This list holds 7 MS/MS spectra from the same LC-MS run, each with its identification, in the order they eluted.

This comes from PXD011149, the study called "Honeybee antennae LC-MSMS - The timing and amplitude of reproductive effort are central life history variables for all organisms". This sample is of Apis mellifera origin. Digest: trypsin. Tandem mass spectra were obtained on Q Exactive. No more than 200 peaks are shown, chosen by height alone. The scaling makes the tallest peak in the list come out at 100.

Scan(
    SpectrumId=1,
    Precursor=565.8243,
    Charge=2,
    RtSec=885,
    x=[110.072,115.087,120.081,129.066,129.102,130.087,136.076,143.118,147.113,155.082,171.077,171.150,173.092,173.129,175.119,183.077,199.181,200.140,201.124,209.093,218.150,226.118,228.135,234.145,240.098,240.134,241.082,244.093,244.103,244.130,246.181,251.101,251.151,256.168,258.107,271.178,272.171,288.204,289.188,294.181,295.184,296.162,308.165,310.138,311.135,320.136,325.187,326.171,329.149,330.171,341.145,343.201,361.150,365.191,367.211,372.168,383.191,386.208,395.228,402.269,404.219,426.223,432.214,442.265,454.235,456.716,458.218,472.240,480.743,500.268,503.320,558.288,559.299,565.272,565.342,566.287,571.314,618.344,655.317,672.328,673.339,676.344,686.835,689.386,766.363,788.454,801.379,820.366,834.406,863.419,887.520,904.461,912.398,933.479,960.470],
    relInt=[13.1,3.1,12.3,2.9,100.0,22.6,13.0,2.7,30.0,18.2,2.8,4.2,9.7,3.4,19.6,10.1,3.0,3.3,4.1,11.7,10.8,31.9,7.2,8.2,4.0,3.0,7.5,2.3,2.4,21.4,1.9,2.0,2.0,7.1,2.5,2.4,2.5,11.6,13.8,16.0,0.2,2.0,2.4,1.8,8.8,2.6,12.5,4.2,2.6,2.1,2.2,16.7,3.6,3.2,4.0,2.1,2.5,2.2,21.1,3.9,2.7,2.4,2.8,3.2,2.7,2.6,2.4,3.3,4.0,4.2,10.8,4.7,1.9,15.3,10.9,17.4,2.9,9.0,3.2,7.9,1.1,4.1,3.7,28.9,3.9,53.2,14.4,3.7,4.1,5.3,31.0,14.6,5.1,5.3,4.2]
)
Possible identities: {"DKVVADTLAAK": 0.99}
Assignments: y1-H2O (129.102), y1-NH3 (130.087), y1 (147.113), y2-H2O (200.140), y2-NH3 (201.124), y2 (218.150), b2-H2O (226.118), b2 (244.130), int LAA (256.168), y3-H2O (271.178), y3 (289.188), b3-H2O (325.187), b3-NH3 (326.171), b3 (343.201), b7^2 (365.191), y4 (402.269), b4 (442.265), y5 (503.320), y6 (618.344), y7 (689.386), y8 (788.454), y9 (887.520)

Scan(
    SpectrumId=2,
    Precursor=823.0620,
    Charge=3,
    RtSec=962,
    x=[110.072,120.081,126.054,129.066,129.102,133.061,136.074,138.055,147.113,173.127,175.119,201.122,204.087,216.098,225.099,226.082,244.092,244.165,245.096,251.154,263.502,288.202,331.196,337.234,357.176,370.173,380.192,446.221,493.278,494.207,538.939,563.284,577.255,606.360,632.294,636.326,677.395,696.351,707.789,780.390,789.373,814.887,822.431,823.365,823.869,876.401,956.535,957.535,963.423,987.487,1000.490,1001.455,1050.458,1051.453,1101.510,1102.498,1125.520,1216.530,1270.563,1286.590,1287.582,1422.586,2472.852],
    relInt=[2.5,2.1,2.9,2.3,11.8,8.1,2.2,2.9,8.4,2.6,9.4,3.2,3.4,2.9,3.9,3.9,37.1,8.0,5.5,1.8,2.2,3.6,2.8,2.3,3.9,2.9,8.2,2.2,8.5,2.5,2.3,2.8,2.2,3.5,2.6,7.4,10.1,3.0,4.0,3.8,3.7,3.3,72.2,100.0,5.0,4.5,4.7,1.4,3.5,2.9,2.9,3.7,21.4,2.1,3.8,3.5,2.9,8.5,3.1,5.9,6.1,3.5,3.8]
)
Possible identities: {"VTTNTSRPTTQMVSSSASANDSPK": 0.90}
Assignments: y1-H2O (129.102), y1 (147.113), a2 (173.127), b2 (201.122), y2 (244.165), y3 (331.196), y4 (446.221), y8 (789.373), y9 (876.401), y10 (963.423), y11 (1050.458), y11 isotope (1051.453), y22-NH3^2 (1125.520)

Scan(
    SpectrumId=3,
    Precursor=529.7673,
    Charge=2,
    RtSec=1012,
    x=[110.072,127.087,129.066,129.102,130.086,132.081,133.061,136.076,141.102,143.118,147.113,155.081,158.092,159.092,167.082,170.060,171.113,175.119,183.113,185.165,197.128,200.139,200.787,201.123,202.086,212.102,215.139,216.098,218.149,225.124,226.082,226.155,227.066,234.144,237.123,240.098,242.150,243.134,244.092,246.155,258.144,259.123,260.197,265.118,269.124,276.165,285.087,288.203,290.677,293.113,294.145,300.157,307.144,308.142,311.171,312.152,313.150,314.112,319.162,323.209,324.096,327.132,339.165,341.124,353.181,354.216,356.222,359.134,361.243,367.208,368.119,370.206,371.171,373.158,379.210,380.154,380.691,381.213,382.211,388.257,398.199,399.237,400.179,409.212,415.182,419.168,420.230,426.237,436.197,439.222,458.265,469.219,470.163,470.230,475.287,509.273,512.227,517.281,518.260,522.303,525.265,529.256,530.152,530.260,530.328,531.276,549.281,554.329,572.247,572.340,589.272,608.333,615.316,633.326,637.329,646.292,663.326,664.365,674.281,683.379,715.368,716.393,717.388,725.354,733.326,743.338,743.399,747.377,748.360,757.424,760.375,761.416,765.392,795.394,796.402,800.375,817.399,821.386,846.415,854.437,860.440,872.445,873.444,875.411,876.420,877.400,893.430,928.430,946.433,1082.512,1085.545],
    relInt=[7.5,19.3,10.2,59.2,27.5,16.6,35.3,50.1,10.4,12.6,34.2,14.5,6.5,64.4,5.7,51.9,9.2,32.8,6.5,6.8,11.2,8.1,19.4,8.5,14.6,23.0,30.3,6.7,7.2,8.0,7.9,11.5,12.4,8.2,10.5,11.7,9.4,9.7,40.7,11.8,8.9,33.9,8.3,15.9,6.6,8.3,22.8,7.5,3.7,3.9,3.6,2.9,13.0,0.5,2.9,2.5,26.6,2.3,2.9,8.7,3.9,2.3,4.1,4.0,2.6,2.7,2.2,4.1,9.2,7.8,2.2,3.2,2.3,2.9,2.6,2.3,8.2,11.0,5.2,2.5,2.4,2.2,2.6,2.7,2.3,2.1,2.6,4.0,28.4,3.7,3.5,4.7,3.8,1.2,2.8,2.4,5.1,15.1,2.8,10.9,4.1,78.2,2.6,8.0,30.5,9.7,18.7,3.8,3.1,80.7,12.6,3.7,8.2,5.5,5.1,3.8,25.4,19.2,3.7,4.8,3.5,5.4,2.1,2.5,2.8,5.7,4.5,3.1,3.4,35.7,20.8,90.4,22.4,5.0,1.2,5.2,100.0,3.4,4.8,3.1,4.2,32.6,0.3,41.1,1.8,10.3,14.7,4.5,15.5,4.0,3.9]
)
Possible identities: {"WDGQPNTLK": 0.99}
Assignments: y1-H2O (129.102), y1-NH3 (130.086), y1 (147.113), imm. W (159.092), y2 (260.197), b3-H2O (341.124), b3 (359.134), y3 (361.243), y7-H2O^2 (370.206), y7^2 (379.210), y4-NH3 (458.265), b4-NH3 (470.163), y4 (475.287), y5-H2O (554.329), y5 (572.340), y6-NH3 (683.379), y7 (757.424), y8-H2O (854.437), y8 (872.445), y8 isotope (873.444)

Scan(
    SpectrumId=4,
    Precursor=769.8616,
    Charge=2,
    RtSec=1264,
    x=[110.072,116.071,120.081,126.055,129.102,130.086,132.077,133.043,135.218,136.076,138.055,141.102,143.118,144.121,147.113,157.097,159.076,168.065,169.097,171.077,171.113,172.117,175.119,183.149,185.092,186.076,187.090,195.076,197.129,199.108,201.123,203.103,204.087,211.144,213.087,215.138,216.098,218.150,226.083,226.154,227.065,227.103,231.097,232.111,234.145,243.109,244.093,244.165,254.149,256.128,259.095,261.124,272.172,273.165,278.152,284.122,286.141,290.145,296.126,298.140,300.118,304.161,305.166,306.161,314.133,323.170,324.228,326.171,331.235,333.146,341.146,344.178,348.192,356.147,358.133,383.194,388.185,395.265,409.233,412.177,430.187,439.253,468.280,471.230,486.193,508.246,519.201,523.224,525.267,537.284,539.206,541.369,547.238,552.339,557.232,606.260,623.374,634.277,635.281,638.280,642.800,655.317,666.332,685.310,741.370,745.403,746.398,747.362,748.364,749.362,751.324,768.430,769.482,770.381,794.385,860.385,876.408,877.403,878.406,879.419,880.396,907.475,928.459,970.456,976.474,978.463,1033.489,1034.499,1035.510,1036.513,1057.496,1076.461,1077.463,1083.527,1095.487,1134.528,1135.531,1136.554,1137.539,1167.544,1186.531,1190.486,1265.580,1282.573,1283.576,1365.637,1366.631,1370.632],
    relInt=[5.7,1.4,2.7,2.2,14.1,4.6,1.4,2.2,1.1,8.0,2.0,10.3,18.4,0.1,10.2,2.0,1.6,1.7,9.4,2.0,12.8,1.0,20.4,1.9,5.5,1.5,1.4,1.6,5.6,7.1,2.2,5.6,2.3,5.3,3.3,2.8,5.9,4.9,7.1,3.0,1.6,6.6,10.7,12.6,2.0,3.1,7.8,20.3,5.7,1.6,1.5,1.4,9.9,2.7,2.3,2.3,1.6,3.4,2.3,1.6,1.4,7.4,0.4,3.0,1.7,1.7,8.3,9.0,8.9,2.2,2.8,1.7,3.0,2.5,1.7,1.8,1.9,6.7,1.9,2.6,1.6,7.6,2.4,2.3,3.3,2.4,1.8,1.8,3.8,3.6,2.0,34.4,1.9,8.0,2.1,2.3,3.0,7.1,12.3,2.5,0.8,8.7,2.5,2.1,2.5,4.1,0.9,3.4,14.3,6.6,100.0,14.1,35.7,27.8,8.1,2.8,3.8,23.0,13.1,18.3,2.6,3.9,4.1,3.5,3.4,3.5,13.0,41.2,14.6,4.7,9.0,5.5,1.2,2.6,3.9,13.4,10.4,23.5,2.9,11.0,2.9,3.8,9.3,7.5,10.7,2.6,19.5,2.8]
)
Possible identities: {"APSPEEC(+57.02)PADQLPK": 0.90}
Assignments: y1-H2O (129.102), y1-NH3 (130.086), imm. C(cam) (133.043), a2 (141.102), y1 (147.113), b2 (169.097), y2-H2O (226.154), y2 (244.165), b3 (256.128), y4-NH3 (468.280), y8 (928.459), y9 (1057.496), y10 (1186.531), y11-H2O (1265.580), y11 (1283.576), y12 (1370.632)

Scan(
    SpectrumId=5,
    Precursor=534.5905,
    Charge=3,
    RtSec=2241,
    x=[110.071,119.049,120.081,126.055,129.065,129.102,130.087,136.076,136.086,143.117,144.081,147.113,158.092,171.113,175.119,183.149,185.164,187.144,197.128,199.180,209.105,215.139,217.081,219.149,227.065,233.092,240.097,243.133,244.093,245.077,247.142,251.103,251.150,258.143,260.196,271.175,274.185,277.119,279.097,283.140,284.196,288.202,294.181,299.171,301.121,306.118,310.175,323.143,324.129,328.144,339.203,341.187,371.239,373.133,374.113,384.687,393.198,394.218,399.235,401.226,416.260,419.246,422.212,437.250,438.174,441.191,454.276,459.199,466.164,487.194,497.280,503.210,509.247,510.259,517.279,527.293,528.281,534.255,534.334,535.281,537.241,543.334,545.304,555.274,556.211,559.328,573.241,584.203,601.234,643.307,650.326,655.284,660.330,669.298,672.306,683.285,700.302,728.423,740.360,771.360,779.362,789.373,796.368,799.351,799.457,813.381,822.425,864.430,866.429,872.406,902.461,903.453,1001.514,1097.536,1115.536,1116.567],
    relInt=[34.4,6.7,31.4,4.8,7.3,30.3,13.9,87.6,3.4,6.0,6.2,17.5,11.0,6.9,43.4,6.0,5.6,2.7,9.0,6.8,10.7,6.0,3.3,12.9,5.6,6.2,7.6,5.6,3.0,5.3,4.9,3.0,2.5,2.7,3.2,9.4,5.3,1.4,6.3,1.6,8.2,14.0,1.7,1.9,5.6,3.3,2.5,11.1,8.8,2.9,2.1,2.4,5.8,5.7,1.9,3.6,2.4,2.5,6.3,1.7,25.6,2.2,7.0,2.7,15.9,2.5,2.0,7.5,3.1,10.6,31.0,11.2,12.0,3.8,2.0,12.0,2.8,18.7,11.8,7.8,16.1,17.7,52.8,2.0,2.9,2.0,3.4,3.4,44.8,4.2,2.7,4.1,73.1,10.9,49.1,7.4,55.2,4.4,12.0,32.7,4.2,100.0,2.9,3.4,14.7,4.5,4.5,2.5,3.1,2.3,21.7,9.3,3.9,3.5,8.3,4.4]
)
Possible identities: {"YDAHNVLEDEQLR": 0.99}
Assignments: imm. H (110.071), imm. Y (136.076), y1-NH3 (158.092), y1 (175.119), int AH (209.105), int LE-CO (215.139), int ED-CO (217.081), int ED-H2O (227.065), int LE (243.133), int ED (245.077), a2 (251.103), y2-NH3 (271.175), b2 (279.097), y2 (288.202), b5^2 (301.121), int AHN (323.143), int DAH (324.129), int DEQ (373.133), y3-NH3 (399.235), y3 (416.260), int AHNV (422.212), int DAHN (438.174), a4 (459.199), b4 (487.194), y4-H2O (527.293), y4-NH3 (528.281), y4 (545.304), a5 (573.241), b5-NH3 (584.203), b5 (601.234), y5-NH3 (643.307), y5 (660.330), a6 (672.306), b6 (700.302), y6-H2O (771.360), y6 (789.373), b7 (813.381), y7 (902.461), y8 (1001.514)

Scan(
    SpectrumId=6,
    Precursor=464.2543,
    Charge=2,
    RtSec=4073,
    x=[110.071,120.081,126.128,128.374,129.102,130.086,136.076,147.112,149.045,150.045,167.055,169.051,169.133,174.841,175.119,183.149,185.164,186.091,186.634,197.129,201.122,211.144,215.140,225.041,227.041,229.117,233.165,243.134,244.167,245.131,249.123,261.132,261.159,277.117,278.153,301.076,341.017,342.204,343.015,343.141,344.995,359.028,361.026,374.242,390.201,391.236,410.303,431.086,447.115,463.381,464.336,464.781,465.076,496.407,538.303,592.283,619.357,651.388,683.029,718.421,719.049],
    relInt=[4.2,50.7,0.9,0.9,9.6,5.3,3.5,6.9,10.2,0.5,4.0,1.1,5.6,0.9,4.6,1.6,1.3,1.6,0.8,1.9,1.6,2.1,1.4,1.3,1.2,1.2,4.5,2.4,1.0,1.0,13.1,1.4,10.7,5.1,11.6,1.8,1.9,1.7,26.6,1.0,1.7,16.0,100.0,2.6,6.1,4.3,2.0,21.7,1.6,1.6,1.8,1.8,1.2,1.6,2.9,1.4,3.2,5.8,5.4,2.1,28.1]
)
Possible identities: {"FELFIMK": 0.99}
Assignments: imm. F (120.081), y1-H2O (129.102), y1-NH3 (130.086), y1 (147.112), a2 (249.123), b2 (277.117), y2 (278.153), int LFI (374.242), b3 (390.201), y3 (391.236), y4 (538.303), y5 (651.388)

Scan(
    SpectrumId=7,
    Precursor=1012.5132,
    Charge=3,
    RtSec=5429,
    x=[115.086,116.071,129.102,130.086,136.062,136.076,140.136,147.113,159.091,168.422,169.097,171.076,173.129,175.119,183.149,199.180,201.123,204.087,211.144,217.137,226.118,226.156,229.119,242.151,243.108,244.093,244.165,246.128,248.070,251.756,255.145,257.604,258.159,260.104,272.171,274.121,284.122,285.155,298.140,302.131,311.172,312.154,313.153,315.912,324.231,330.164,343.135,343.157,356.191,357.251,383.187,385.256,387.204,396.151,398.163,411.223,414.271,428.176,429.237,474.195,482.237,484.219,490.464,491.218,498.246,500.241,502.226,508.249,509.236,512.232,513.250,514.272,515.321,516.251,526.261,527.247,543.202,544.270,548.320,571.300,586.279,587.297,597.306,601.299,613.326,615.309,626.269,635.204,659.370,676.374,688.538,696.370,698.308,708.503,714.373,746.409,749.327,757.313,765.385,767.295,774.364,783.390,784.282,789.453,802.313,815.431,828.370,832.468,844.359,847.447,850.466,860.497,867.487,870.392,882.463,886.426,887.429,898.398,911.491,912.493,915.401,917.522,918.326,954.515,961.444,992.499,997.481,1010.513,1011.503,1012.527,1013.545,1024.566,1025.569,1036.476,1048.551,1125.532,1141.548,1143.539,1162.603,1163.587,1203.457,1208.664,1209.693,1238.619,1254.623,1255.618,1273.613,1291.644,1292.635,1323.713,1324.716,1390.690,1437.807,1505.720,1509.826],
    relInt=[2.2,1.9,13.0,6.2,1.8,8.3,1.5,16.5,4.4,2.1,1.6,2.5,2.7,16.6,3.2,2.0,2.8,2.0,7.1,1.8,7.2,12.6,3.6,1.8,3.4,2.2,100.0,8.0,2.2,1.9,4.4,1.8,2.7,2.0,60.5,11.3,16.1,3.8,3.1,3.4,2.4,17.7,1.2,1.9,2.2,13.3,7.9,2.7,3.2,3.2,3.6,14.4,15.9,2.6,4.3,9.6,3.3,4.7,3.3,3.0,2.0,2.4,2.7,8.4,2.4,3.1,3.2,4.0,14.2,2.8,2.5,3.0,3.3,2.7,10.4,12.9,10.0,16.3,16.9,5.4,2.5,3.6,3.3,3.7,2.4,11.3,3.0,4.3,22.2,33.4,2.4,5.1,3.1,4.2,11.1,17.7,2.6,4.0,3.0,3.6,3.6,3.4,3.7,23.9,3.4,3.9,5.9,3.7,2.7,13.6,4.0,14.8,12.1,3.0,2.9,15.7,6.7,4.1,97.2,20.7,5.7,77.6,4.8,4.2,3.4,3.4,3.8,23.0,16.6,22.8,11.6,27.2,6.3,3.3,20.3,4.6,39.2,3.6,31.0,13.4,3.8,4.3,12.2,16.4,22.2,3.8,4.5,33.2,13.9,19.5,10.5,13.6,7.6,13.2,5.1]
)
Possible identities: {"GNISTAPLLSPQSDDTAIIMYTSGSTGIPK": 0.99}
Assignments: y1-H2O (129.102), y1-NH3 (130.086), imm. Y (136.076), y1 (147.113), y2-H2O (226.156), y2 (244.165), y5^2 (258.159), b3 (285.155), y3 (357.251), y4 (414.271), int PQSD (428.176), y5 (515.321), b6-H2O (526.261), b6-NH3 (527.247), int PQSDD (543.202), b6 (544.270), y7 (659.370), y8 (746.409), y9 (847.447), b9-NH3 (850.466), b9 (867.487), b10 (954.515), y10-H2O (992.499), y10 (1010.513), y11 (1141.548), b12-NH3 (1162.603), y12 (1254.623), y12 isotope (1255.618)
Probably mixed in: C(+57.02)LIEALDAILPPTRPTDK [z=2] - b2 (274.121), b3 (387.204), b4 (516.251), b8 (886.426), y8 (911.491)